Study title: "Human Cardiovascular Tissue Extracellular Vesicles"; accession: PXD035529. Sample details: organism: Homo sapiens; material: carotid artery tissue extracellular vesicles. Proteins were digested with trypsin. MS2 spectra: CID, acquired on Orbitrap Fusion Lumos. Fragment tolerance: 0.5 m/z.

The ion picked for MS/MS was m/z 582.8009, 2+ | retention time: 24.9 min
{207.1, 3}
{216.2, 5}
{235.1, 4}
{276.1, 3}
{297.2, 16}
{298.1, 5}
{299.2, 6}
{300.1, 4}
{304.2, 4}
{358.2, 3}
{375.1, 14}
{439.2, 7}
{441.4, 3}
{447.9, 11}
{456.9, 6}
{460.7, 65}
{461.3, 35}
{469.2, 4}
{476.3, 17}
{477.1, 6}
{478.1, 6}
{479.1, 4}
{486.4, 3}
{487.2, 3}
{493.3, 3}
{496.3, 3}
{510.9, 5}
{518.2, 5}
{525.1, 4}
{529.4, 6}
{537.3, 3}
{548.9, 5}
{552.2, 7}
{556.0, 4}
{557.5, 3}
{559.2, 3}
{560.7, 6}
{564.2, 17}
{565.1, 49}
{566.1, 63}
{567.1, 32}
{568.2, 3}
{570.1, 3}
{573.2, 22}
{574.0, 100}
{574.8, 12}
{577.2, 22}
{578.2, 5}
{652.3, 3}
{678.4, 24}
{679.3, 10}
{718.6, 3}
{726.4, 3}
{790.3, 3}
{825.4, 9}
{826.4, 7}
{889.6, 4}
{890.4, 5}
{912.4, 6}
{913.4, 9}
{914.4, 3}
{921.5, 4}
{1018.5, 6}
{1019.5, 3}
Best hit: EDLRVLM[Dioxidation]EK
ID confidence: good
Chemical formula: C48H85N13O18S; Monoisotopic mass: 1163.5856 Da; Matched intensity: 27%; Order not shown by the fragments: E1-D2, R4-V5, E8-K9
Marked peaks: 276.1 (y2), 358.2 (b3), 439.2 (y3), 460.7 (y7++), 496.3 (b4-H2O), 552.2 (y4), 574.0 (p-H2O++), 726.4 (b6), 790.3 (y6-NH3), 889.6 (b7)